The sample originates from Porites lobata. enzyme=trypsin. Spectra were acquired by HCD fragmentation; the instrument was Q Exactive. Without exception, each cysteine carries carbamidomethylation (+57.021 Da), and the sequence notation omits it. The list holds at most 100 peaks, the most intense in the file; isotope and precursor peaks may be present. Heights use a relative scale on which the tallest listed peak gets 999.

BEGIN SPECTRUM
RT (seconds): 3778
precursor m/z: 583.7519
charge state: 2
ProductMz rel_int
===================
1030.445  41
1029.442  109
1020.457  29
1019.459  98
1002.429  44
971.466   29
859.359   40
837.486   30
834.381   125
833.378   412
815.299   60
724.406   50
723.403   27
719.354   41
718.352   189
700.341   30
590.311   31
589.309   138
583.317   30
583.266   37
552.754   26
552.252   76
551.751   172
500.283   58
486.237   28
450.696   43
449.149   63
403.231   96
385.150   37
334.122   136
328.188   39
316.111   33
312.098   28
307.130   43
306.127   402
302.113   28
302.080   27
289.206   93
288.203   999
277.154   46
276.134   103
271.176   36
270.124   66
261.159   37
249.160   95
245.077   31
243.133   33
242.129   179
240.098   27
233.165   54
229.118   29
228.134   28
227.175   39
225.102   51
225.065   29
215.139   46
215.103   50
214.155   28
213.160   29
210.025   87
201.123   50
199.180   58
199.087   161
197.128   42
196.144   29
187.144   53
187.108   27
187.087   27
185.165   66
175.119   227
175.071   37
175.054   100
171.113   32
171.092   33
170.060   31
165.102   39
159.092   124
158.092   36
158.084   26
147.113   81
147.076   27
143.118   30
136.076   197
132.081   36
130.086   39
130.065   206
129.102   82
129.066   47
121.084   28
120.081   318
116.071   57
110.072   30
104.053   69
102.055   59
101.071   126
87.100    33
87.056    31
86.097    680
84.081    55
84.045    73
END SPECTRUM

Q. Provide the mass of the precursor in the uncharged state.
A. Mass (neutral) 1165.489 Da, computed as (m/z − 1.00728) × 2.

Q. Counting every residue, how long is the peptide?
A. Residues: 8.

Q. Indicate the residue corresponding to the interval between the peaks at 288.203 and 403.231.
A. The spacing comes out at 115.028. That corresponds to aspartate (D), residue mass 115.027.

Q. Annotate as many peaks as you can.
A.
84.045,Imm-E-H2O
86.097,Imm-L/I
87.100,Imm-L/I+i
102.055,Imm-E
104.053,Imm-M
158.092,y1-NH3
159.092,Imm-W
175.119,y1
201.123,DL-CO internal
229.118,DL internal
245.077,DE internal
270.124,b2-CH4SO
271.176,y2-NH3
288.203,y2
289.206,y2+i
302.113,WD internal
306.127,a2
307.130,a2+i
316.111,b2-H2O
334.122,b2
385.150,b3-CH4SO
403.231,y3
449.149,b3
551.751,precursor-CH4SO(2+)
552.252,precursor-CH4SO(2+)+i
552.754,precursor-CH4SO(2+)+2i
589.309,y4
590.311,y4+i
700.341,y5-H2O
718.352,y5
719.354,y5+i
815.299,b6-CH4SO
833.378,y6
834.381,y6+i
1002.429,y7-NH3
1019.459,y7
1020.457,y7+i

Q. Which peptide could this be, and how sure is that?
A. M(ox)WDEWDLR
Assignment confidence: confident